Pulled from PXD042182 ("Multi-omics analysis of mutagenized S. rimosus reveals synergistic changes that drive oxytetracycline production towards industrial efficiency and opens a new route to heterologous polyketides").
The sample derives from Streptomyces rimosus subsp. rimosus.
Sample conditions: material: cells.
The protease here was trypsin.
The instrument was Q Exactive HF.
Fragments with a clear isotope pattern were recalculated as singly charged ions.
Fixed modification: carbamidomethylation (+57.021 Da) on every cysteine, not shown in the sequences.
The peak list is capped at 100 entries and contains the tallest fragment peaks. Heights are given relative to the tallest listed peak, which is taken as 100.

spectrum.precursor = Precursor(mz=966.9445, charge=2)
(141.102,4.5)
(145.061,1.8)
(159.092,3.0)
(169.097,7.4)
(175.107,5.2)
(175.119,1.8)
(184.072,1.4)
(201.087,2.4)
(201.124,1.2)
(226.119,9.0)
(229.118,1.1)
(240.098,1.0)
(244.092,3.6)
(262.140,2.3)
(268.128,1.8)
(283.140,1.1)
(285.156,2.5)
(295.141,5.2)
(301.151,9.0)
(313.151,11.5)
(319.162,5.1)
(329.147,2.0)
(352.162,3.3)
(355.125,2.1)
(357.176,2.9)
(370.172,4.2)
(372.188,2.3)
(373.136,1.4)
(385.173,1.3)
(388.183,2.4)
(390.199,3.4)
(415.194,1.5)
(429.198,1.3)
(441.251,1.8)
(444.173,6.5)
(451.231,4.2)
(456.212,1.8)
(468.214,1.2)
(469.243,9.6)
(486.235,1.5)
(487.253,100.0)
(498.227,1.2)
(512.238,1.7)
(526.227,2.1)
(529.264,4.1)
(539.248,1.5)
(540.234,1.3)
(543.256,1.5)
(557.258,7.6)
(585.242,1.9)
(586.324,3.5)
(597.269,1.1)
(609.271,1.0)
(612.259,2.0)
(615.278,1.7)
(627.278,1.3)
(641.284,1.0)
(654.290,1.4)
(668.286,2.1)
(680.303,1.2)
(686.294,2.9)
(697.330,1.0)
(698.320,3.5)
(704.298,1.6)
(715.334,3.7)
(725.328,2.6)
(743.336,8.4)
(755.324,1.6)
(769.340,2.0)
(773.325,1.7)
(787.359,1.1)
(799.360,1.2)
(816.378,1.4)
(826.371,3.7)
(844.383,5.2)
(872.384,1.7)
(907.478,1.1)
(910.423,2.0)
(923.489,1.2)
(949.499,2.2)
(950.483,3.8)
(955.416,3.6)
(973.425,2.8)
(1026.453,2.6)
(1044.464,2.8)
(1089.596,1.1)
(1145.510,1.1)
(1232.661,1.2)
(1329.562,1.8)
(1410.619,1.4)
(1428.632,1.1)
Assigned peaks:
PA-CO internal 141.10
GS internal 145.06
immonium W 159.09
PA internal 169.10
y_2 175.11
b_2 201.09
DL-CO internal 201.12
PAG internal 226.12
DL internal 229.12
QD internal 244.09
y_3 262.14
a_3 301.15
PAGS internal 313.15
y_4 319.16
b_3 329.15
EQD-H2O internal 355.13
QDL internal 357.18
PAGSG internal 370.17
y_5-H2O 372.19
EQD internal 373.14
y_5 390.20
b_4 444.17
y_6-H2O 469.24
y_6 487.25
a_5 529.26
b_5-H2O 539.25
b_5-NH3 540.23
QDLW internal 543.26
b_5 557.26
y_7 586.32
b_6-H2O 725.33
b_6 743.34
b_7-H2O 826.37
b_7 844.38
b_8-H2O 955.42
b_8 973.43
b_9-H2O 1026.45
b_9 1044.46
b_10 1145.51
b_12-H2O 1329.56
b_13-H2O 1428.63
Best match: AEQDLWTEATDSVPAGSGV, 0.99
Modifications: none
Elemental formula: C82H125N21O33
Mass error: -0.2 ppm
Share of listed intensity explained: 73%
Bond coverage: 15 of 18
Organism: Streptomyces rimosus
Observed mass: 1931.874 Da
Residues the ladder does not order: A1-E2, D11-S12, G18-V19